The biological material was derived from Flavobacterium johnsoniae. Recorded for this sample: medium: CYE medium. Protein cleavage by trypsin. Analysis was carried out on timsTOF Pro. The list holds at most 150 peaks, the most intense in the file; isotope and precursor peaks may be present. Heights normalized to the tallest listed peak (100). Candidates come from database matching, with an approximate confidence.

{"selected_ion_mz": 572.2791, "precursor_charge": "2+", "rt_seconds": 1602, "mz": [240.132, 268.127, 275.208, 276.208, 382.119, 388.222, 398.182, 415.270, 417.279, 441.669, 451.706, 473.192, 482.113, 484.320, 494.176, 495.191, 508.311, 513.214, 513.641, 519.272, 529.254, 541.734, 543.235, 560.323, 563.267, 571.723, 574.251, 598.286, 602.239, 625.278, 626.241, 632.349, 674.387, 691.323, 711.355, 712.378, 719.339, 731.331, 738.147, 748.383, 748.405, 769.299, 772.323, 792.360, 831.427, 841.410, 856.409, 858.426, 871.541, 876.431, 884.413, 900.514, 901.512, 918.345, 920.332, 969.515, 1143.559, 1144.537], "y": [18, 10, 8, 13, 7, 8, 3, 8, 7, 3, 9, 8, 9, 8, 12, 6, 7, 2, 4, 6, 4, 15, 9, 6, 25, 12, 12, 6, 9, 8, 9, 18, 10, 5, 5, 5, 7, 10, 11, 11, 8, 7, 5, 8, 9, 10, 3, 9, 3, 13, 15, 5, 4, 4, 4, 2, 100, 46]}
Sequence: [Gln->pyro-Glu]-QGVEDLEDKK, probability 0.90
Elemental formula: C48H78N12O20 | Theoretical neutral mass: 1142.5455 Da | Precursor mass error: -1.6 ppm | Matched intensity: 21% | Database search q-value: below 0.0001 | Protein match: Hypothetical lipoprotein (Fjoh_2036, A5FIA1) | Organism: Flavobacterium johnsoniae | Residues the ladder does not order: Q1-V3, E4-D5, E7-D8
Fragment annotation:
mz,ion
240.132,a_3
268.127,b_3
275.208,y_2
494.176,b_5-H2O
519.272,y_4
563.267,p-H2O^2
625.278,b_6
632.349,y_5
858.426,y_7-H2O
876.431,y_7